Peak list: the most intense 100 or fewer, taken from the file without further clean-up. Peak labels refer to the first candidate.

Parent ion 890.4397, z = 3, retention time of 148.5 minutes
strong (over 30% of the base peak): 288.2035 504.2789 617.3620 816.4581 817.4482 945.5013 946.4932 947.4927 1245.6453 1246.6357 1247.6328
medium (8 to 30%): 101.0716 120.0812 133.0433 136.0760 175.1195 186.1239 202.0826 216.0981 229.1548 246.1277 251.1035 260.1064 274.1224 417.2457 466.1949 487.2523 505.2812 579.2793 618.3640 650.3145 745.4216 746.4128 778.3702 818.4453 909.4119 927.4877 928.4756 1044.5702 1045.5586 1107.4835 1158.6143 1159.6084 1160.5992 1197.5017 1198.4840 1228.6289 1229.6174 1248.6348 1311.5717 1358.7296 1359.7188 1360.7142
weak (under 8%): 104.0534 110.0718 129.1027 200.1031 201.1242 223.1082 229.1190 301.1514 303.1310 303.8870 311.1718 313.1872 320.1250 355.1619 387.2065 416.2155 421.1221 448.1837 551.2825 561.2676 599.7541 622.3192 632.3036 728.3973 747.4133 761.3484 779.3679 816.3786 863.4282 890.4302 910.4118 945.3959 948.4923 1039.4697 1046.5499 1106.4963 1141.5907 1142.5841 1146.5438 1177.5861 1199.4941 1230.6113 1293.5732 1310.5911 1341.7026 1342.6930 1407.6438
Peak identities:
- 101.07: Imm-Q
- 104.05: Imm-M
- 133.04: Imm-C(cam)
- 136.08: Imm-Y
- 175.12: y1
- 200.10: AQ internal
- 201.12: IS internal
- 202.08: SN internal
- 216.10: SQ internal
- 223.11: a2
- 229.12: VE internal
- 246.13: C(+57.02)L-CO internal
- 251.10: b2
- 260.11: QM internal
- 274.12: C(+57.02)L internal
- 288.20: y2
- 301.15: SNV internal
- 303.13: SSQ internal
- 313.19: QLA internal
- 320.13: b3-H2O
- 387.21: C(+57.02)LI internal
- 416.22: SSQL internal
- 417.25: y3
- 421.12: MQ(+0.98)C(+57.02) internal
- 448.18: b4-H2O
- 466.19: b4
- 487.25: y4-NH3
- 504.28: y4
- 505.28: y4 M+1
- 551.28: a5
- 561.27: b5-H2O
- 579.28: b5
- 617.36: y5
- 618.36: y5 M+1
- 622.32: a6
- 632.30: b6-H2O
- 650.31: b6
- 728.40: y6-NH3
- 745.42: y6
- 761.35: b7-NH3
- 778.37: b7
- 779.37: b7 M+1
- 816.46: y7
- 909.41: b8
- 910.41: b8 M+1
- 927.49: y8-H2O
- 928.48: y8-NH3
- 945.50: y8
- 1044.57: y9
- 1141.59: y10-NH3
- 1142.58: y10-NH3 M+1
- 1158.61: y10
- 1198.48: b10
- 1199.49: b10 M+1
- 1228.63: y11-NH3
- 1245.65: y11
- 1293.57: b11-H2O
- 1311.57: b11
- 1341.70: y12-NH3
- 1358.73: y12
Best candidate: YSSQLAQMQ(+0.98)C(+57.02)LISNVEAQLSEIR
Assignment confidence: high
Modifications: deamidation on Q9 and carbamidomethylation on C10 | Formula: C112H185N31O40S2 | Calculated mass: 2668.2837 Da | Explained intensity: 60% | Cleavages seen: 19 of 22 | Protein's organism: Homo sapiens | Observed mass: 2668.297 Da | Order not shown by the fragments: Y1-S2, S3-Q4, Q9-C10

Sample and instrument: Origin (species): Homo sapiens. Sample details: material: stimulated saliva; extract: LysC and trypsin digest; method: nano-LC C18 reversed phase, Q Exactive HF, top12 DDA HCD. Digest: trypsin. Note that fragmentation was by HCD.